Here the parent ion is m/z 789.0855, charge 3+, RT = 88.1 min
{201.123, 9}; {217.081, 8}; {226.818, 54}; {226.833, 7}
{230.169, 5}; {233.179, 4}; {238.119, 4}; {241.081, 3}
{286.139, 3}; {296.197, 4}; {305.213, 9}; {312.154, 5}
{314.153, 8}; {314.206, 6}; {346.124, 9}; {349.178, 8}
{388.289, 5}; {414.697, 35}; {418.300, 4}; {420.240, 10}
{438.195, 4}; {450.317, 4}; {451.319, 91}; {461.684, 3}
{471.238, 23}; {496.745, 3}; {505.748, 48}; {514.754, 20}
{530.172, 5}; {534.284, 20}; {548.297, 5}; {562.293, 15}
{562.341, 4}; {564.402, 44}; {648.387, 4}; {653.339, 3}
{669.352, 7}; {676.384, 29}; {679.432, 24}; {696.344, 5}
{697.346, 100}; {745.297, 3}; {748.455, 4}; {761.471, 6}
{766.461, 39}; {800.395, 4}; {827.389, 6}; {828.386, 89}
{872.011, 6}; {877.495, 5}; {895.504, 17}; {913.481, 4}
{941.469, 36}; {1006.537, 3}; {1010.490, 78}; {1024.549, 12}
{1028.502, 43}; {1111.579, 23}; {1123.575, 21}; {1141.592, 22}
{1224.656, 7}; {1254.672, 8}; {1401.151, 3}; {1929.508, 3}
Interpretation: [TMTpro]-DNYMLSLLSEESDLK[TMTpro]
P(correct): 99%
PTMs: a TMTpro tag on the N-terminus and a TMTpro tag on K15; Molecular formula: C91[13C]14H171N19[15N]4O35S; Monoisotopic mass: 2364.2380 Da; Precursor mass error: -1.4 ppm; Explained intensity: 68%; Cleavages seen: 14 of 14; Protein's organism: Bdellovibrio bacteriovorus; Observed mass: 2364.235 Da; Residues the ladder does not order: none
Peak identities:
{201.123, 9} int LS; {217.081, 8} int SE; {226.818, 54} unknown; {226.833, 7} unknown
{230.169, 5} unknown; {233.179, 4} unknown; {238.119, 4} unknown; {241.081, 3} unknown
{286.139, 3} unknown; {296.197, 4} int LSL-H2O; {305.213, 9} tag ion; {312.154, 5} unknown
{314.153, 8} unknown; {314.206, 6} int LSL; {346.124, 9} int SEE; {349.178, 8} unknown
{388.289, 5} unknown; {414.697, 35} unknown; {418.300, 4} unknown; {420.240, 10} b1
{438.195, 4} unknown; {450.317, 4} unknown; {451.319, 91} y1; {461.684, 3} unknown
{471.238, 23} unknown; {496.745, 3} unknown; {505.748, 48} unknown; {514.754, 20} unknown
{530.172, 5} unknown; {534.284, 20} b2; {548.297, 5} unknown; {562.293, 15} unknown
{562.341, 4} unknown; {564.402, 44} y2; {648.387, 4} unknown; {653.339, 3} unknown
{669.352, 7} a3; {676.384, 29} unknown; {679.432, 24} y3; {696.344, 5} unknown
{697.346, 100} b3; {745.297, 3} unknown; {748.455, 4} y4-H2O; {761.471, 6} unknown
{766.461, 39} y4; {800.395, 4} a4; {827.389, 6} unknown; {828.386, 89} b4
{872.011, 6} unknown; {877.495, 5} y5-H2O; {895.504, 17} y5; {913.481, 4} a5
{941.469, 36} b5; {1006.537, 3} y6-H2O; {1010.490, 78} b6-H2O; {1024.549, 12} y6
{1028.502, 43} b6; {1111.579, 23} y7; {1123.575, 21} b7-H2O; {1141.592, 22} b7
{1224.656, 7} y8; {1254.672, 8} b8; {1401.151, 3} unknown; {1929.508, 3} unknown

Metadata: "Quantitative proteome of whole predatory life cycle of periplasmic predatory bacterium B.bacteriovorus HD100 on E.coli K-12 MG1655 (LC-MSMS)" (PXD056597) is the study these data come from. Sample source (organism): Bdellovibrio bacteriovorus HD100. Experimental condition: strain: HD100 and K-12 MG1655; material: cell pellet; genotype: wild type; medium: Ca/HEPES buffer. Digestion protease: trypsin. The data come from Orbitrap Fusion Lumos.